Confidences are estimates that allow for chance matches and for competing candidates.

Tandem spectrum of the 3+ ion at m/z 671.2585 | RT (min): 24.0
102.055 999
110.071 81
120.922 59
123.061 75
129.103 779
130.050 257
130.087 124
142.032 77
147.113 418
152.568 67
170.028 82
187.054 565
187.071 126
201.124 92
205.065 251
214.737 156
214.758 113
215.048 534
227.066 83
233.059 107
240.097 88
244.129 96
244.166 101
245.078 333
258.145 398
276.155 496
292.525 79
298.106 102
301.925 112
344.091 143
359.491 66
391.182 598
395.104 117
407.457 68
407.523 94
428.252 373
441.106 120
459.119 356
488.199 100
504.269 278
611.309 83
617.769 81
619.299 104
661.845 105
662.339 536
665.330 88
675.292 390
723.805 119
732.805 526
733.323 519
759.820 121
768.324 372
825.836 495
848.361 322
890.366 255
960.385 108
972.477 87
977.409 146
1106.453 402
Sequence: ECEDADDKEEDNDIDEK
Match confidence: 99%
Error: +2.6 ppm | Share of listed intensity explained: 69% | Backbone bonds with an ion: 14 of 16 | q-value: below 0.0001 | Measured neutral mass: 2010.754 Da | Residues the ladder does not order: E1-C2, D11-N12
Fragment matches: [(102.055, "a1+"), (129.103, "y1-H2O+"), (391.182, "y3+"), (215.048, "b2-H2O+"), (732.805, "y12++"), (276.155, "y2+"), (825.836, "y14++"), (147.113, "y1+"), (1106.453, "y9+"), (258.145, "y2-H2O+"), (675.292, "y11++"), (768.324, "y13++"), (459.119, "b4-H2O+"), (245.078, "internal ED"), (848.361, "y7+"), (504.269, "y4+"), (890.366, "y15++"), (205.065, "a2+"), (977.409, "y8+"), (344.091, "b3-H2O+"), (187.071, "internal DA"), (130.087, "y1-NH3+"), (759.820, "y13-NH3++"), (723.805, "y12-H2O++"), (960.385, "y8-NH3+"), (233.059, "b2+"), (619.299, "y5+"), (488.199, "internal DDKE"), (244.129, "internal DK"), (227.066, "internal ED-H2O"), (617.769, "y10++")]

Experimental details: The sample was prepared from Mus musculus. Enzymatic digestion was performed using trypsin. Acquisition: HCD on Q Exactive HF.